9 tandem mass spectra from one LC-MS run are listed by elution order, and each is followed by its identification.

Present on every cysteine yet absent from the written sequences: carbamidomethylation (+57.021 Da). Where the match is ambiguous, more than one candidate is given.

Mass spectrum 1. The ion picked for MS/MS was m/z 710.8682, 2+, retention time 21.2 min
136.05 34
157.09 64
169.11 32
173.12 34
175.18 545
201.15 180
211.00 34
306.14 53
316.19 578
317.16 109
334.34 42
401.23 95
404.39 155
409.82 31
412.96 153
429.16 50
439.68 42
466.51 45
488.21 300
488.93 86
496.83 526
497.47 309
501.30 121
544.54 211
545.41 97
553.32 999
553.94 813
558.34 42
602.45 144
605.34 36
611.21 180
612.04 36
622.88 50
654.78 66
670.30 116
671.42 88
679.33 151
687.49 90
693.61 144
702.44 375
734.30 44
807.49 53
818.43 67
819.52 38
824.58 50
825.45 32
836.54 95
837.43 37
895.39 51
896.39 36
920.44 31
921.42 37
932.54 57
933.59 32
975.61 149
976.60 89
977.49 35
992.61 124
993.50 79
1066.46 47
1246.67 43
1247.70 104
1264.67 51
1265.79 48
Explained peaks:
- y1, 175.18
- y4, 501.30
- y6, 687.49
- y7, 824.58
- y7++, 412.96
- y8, 895.39
- y9, 992.61
- y9++, 496.83
- y10++, 553.32
- y11++, 611.21
- b2, 201.15
- b3, 316.19
- b4, 429.16
- b7, 734.30
- b9, 920.44
- b12, 1246.67
- y1-H2O, 157.09
- y7-NH3, 807.49
- y9-NH3, 975.61
- y10-H2O++, 544.54
- a2, 173.12
- a4, 401.23
- y7 isotope, 825.45
- y8 isotope, 896.39
- y9-NH3 isotope, 976.60
- y9 isotope, 993.50
Putative peptide: AEDLPAHGEAVRR
Confidence: 0.99
Modifications: none
Calculated mass: 1419.7219 Da
Cleavages seen: 8 of 12
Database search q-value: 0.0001
Source protein: Histidinol dehydrogenase (hisD, A0QX81)

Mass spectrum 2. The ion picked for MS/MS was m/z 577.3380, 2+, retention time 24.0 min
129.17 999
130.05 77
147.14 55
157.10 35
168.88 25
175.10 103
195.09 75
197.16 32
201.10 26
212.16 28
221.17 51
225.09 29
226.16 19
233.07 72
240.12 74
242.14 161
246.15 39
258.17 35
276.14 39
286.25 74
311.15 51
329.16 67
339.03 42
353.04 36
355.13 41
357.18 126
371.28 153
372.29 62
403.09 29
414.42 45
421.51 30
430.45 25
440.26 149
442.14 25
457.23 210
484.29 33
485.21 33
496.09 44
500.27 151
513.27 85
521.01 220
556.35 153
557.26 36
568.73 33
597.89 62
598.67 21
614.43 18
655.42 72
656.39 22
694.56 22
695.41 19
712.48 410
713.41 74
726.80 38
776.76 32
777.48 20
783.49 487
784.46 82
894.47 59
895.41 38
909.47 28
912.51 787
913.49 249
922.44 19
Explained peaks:
- y1, 175.10
- y2, 246.15
- y4, 457.23
- y5, 556.35
- y6, 655.42
- y7, 712.48
- y7++, 357.18
- y8, 783.49
- y9, 912.51
- y10++, 521.01
- b2, 242.14
- b3, 371.28
- y1-H2O, 157.10
- y4-NH3, 440.26
- y9-H2O, 894.47
- b2-NH3, 225.09
- b8-NH3, 777.48
- y5 isotope, 557.26
- y6 isotope, 656.39
- y7 isotope, 713.41
- y8 isotope, 784.46
- y9 isotope, 913.49
Putative peptide: LKEAGVVPNAR
Confidence: 0.99
Modifications: none
Calculated mass: 1152.6615 Da
Cleavages seen: 9 of 10
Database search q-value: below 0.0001
Source protein: Iron-dependent repressor IdeR (ideR, I7G7B5)

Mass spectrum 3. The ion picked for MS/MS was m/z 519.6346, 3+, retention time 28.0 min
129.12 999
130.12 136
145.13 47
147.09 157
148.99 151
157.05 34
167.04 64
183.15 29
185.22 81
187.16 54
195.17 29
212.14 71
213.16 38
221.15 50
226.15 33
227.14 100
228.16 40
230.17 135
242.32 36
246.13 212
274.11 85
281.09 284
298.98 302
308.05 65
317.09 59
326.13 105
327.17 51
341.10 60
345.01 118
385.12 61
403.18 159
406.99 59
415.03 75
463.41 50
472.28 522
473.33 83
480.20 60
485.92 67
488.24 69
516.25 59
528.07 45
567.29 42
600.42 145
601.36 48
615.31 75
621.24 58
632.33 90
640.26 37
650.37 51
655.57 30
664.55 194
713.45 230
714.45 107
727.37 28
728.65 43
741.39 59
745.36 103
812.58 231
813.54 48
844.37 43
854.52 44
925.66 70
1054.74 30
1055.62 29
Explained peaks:
- y1, 147.09
- y2, 246.13
- y4, 472.28
- y5, 600.42
- y6, 713.45
- y7, 812.58
- y7++, 406.99
- y8, 925.66
- y8++, 463.41
- y9, 1054.74
- y9++, 528.07
- y12++, 664.55
- y13++, 728.65
- b2, 230.17
- b3, 317.09
- b6, 632.33
- b7, 745.36
- b8, 844.37
- y1-H2O, 129.12
- b2-H2O, 212.14
- b6-NH3, 615.31
- b7-H2O, 727.37
- y4 isotope, 473.33
- y5 isotope, 601.36
- y6 isotope, 714.45
- y7 isotope, 813.54
Putative peptide: TKSGEEIVLKPEVK
Confidence: 0.99
Modifications: none
Calculated mass: 1555.8821 Da
Cleavages seen: 11 of 13
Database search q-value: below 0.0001
Source protein: Isocitrate dehydrogenase [NADP] (MSMEG_1654, A0QSZ3)

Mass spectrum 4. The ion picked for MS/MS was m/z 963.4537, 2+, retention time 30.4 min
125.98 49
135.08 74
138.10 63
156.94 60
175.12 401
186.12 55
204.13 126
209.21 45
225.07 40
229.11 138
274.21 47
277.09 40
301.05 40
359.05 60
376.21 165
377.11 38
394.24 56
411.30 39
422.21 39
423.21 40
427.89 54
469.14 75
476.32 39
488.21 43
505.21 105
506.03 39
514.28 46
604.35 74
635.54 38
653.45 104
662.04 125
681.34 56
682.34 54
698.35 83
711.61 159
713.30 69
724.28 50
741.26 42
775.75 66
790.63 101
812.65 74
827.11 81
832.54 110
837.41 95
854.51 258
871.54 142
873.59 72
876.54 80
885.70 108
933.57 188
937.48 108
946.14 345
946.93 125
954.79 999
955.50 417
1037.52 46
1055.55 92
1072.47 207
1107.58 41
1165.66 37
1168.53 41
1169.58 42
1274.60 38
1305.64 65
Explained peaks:
- y1, 175.12
- y2, 274.21
- y3, 411.30
- y5, 698.35
- y6, 854.51
- y10++, 662.04
- y11++, 711.61
- b2, 229.11
- b3, 376.21
- b4, 505.21
- b5, 604.35
- b6, 741.26
- b9, 1072.47
- b13++, 827.11
- y3-NH3, 394.24
- y5-NH3, 681.34
- y6-NH3, 837.41
- y9-NH3, 1168.53
- y10-NH3, 1305.64
- b3-NH3, 359.05
- b4-NH3, 488.21
- b6-NH3, 724.28
- b9-NH3, 1055.55
- a6, 713.30
- p-H2O++, 954.79
- b3 isotope, 377.11
- b4 isotope, 506.03
Putative peptide: NNFEVHSEDRWTHVR
Confidence: 0.99
Modifications: none
Calculated mass: 1924.8929 Da
Cleavages seen: 10 of 14
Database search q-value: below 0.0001
Source protein: Probable allantoicase (alc, I7FL39)

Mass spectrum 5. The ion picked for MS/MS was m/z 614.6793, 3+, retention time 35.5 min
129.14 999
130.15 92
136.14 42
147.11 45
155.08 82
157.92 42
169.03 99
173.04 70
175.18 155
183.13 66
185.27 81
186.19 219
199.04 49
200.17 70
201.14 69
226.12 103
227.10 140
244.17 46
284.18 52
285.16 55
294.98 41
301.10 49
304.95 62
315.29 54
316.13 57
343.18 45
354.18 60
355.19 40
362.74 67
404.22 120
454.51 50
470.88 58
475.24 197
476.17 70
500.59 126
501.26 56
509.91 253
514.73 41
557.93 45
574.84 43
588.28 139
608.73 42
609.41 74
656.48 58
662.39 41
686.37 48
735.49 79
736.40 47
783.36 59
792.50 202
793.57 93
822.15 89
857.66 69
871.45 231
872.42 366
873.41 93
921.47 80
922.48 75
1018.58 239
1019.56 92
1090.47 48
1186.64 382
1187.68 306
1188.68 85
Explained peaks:
- y1, 175.18
- y4, 404.22
- y5, 475.24
- y6, 588.28
- y8, 792.50
- y10, 1018.58
- y10++, 509.91
- y12, 1186.64
- y14++, 686.37
- y17++, 822.15
- y18++, 857.66
- b2, 200.17
- b3, 301.10
- b7, 656.48
- y2-H2O, 244.17
- y3-H2O, 315.29
- y3-NH3, 316.13
- b2-NH3, 183.13
- b3-NH3, 284.18
- b4-H2O, 354.18
- y5 isotope, 476.17
- y8 isotope, 793.57
- y10 isotope, 1019.56
- y12 isotope, 1187.68
Putative peptide: KATAVGKPAPEGFLAAASR
Confidence: 0.99
Modifications: none
Calculated mass: 1841.0159 Da
Cleavages seen: 11 of 18
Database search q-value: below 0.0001
Source protein: HAD-superfamily hydrolase, subfamily IIA (MSMEI_0846, I7G2K2)

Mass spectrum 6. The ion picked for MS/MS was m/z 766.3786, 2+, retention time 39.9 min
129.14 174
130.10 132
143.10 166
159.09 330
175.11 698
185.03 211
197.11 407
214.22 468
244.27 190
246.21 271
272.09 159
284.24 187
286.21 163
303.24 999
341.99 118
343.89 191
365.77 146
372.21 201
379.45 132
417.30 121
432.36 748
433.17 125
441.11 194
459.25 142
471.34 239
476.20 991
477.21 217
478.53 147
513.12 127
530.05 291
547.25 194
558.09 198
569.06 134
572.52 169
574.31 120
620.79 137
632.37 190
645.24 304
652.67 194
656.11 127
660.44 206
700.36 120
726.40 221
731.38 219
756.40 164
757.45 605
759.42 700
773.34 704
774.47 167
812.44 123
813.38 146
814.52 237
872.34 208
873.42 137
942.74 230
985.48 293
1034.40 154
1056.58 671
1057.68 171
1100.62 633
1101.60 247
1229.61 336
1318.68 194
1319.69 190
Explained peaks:
- y1, 175.11
- y2, 303.24
- y3, 432.36
- y6, 773.34
- y7, 872.34
- y9, 1056.58
- y11, 1318.68
- b2, 214.22
- b4, 476.20
- b6, 660.44
- b7, 759.42
- b10, 1100.62
- b11, 1229.61
- y2-NH3, 286.21
- b2-NH3, 197.11
- b4-NH3, 459.25
- a6, 632.37
- y4 or b5, 547.25
- y8 or b9, 985.48
- p-H2O++, 757.45
- y3 isotope, 433.17
- b4 isotope, 477.21
- y6 isotope, 774.47
- y7 isotope, 873.42
- y9 isotope, 1057.68
- b10 isotope, 1101.60
- y11 isotope, 1319.69
Putative peptide: GRFDAIVPEDEQR
Confidence: 0.99
Modifications: none
Calculated mass: 1530.7427 Da
Cleavages seen: 7 of 12
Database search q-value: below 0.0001
Source protein: Methyltransferase, UbiE/COQ5 family protein (MSMEG_1049, A0QRA8)

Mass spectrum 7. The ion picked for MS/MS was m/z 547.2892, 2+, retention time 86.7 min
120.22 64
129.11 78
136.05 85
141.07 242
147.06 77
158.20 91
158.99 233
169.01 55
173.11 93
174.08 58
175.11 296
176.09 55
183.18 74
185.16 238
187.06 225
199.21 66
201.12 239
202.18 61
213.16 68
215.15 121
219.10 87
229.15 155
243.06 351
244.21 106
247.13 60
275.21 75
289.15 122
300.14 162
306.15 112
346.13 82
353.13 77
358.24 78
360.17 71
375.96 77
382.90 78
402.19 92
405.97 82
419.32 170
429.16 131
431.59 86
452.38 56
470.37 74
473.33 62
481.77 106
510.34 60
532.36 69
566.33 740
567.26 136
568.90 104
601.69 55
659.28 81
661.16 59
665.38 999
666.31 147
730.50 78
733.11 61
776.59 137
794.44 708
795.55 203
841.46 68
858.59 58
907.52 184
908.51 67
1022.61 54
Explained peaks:
- y1, 175.11
- y2, 306.15
- y3, 419.32
- y4, 566.33
- y5, 665.38
- y6, 794.44
- y7, 907.52
- y8, 1022.61
- b2, 187.06
- b3, 300.14
- b4, 429.16
- y2-NH3, 289.15
- y3-NH3, 402.19
- b2-H2O, 169.01
- b5-H2O, 510.34
- a2, 158.99
- F immonium, 120.22
- y4 isotope, 567.26
- y5 isotope, 666.31
- y6 isotope, 795.55
- y7 isotope, 908.51
Putative peptide: ADLEVFLMR
Confidence: 0.99
Modifications: none
Calculated mass: 1092.5638 Da
Cleavages seen: 8 of 8
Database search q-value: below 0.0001
Source protein: NUDIX hydrolase (MSMEI_1017, I7FIX8)

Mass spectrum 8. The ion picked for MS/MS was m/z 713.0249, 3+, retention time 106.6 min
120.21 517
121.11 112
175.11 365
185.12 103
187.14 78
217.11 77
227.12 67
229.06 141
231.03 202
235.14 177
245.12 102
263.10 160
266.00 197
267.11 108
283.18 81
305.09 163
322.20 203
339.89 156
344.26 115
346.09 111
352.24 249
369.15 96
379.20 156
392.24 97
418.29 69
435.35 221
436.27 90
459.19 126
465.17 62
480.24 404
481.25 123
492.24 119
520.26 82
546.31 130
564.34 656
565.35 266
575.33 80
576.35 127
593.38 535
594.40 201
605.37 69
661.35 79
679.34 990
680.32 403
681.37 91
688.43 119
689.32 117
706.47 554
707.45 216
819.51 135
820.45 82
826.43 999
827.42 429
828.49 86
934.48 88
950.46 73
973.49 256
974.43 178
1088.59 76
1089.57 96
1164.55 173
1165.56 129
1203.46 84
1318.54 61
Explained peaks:
- y1, 175.11
- y2, 322.20
- y3, 435.35
- y4, 564.34
- y5, 679.34
- y6, 826.43
- y7, 973.49
- y8, 1088.59
- y9, 1203.46
- y10, 1318.54
- b3, 352.24
- b4, 480.24
- b5, 593.38
- b6, 706.47
- b7, 819.51
- b8, 934.48
- b10, 1164.55
- y2-NH3, 305.09
- y3-NH3, 418.29
- y4-H2O, 546.31
- y5-H2O, 661.35
- b5-H2O, 575.33
- b5-NH3, 576.35
- b6-H2O, 688.43
- a2, 187.14
- F immonium, 120.21
- y3 isotope, 436.27
- b4 isotope, 481.25
- y4 isotope, 565.35
- b5 isotope, 594.40
- y5 isotope, 680.32
- b6 isotope, 707.45
- b7 isotope, 820.45
- y6 isotope, 827.42
- y7 isotope, 974.43
- b10 isotope, 1165.56
Putative peptide: TIHQLLLDDDFFDEIFR
Confidence: 0.99
Modifications: none
Calculated mass: 2136.0528 Da
Cleavages seen: 14 of 16
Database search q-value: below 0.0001
Source protein: Multifunctional 2-oxoglutarate metabolism enzyme (kgd, A0R2B1)

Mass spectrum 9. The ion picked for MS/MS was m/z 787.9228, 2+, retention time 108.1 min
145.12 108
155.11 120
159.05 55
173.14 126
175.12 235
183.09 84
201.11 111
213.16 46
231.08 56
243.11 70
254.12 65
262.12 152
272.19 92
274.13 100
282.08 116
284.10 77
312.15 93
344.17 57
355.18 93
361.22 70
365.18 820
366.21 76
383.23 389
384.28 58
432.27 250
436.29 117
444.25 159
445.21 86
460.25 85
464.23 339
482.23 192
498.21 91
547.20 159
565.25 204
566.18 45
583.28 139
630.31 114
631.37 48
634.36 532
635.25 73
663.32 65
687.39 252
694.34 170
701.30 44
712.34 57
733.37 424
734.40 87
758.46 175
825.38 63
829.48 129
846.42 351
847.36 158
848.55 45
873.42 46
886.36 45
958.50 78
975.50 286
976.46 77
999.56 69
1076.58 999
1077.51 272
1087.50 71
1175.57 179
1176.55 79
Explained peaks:
- y1, 175.12
- y2, 262.12
- y3, 361.22
- y4, 432.27
- y5, 547.20
- y6, 634.36
- y7, 733.37
- y8, 846.42
- y9, 975.50
- y10, 1076.58
- y11, 1175.57
- y3-NH3, 344.17
- y8-NH3, 829.48
- y9-NH3, 958.50
- b3-NH3, 282.08
- b4-NH3, 383.23
- b5-NH3, 482.23
- b6-NH3, 583.28
- b7-NH3, 712.34
- b8-NH3, 825.38
- a7, 701.30
- b4-NH3 isotope, 384.28
- y6 isotope, 635.25
- y7 isotope, 734.40
- y8 isotope, 847.36
- y9 isotope, 976.46
- y10 isotope, 1077.51
- y11 isotope, 1176.55
Putative peptide: QVATVTELVSDAVSR
Confidence: 0.99
Modifications: none
Calculated mass: 1573.8312 Da
Cleavages seen: 11 of 14
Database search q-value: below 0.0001
Source protein: Succinate semialdehyde dehydrogenase (MSMEI_5386, I7G7Z8)

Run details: Sample organism: Mycolicibacterium smegmatis. The sample: material: whole cells; medium: Middlebrook 7H9; time: mid-exponential phase (OD600 0.8); genotype: nagA deletion mutant. Proteolysis was carried out with trypsin. Instrument | Orbitrap Fusion. MS2 resolution: low (0.5 m/z tolerance).